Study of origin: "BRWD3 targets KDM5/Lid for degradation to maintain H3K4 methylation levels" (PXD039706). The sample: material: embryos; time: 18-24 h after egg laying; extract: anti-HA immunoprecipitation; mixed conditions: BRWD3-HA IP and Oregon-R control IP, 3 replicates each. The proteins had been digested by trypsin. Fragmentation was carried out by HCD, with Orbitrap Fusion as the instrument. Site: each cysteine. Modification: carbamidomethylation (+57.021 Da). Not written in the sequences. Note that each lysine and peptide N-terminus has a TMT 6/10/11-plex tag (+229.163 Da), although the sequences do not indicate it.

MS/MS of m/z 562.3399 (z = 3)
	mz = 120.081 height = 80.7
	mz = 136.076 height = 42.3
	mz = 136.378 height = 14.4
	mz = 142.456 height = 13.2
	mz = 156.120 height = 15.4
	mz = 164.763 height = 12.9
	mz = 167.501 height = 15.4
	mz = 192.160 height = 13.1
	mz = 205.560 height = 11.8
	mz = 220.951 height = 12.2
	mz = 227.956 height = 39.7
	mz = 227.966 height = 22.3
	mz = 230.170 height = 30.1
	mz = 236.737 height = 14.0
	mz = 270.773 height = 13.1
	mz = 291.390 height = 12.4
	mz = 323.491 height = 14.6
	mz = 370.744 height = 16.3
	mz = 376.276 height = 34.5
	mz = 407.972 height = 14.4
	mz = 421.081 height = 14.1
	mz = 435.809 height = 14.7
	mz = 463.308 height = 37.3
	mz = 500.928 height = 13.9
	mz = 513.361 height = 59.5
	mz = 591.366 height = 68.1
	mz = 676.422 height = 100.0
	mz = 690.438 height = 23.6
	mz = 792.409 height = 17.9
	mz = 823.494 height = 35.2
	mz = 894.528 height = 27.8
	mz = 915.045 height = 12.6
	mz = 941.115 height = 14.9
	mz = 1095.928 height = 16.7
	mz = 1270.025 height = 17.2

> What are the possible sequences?
VIAYFATVGASK
Assignment confidence: 99%
Other contenders: none found

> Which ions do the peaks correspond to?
[(120.08, "F immonium"), (136.08, "Y immonium"), (230.17, "intact tag"), (376.28, "y1"), (463.31, "y2"), (513.36, "b3"), (591.37, "y4"), (676.42, "b4"), (690.44, "y5"), (823.49, "b5"), (894.53, "b6")]

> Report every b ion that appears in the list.
b3, b4, b5 and b6.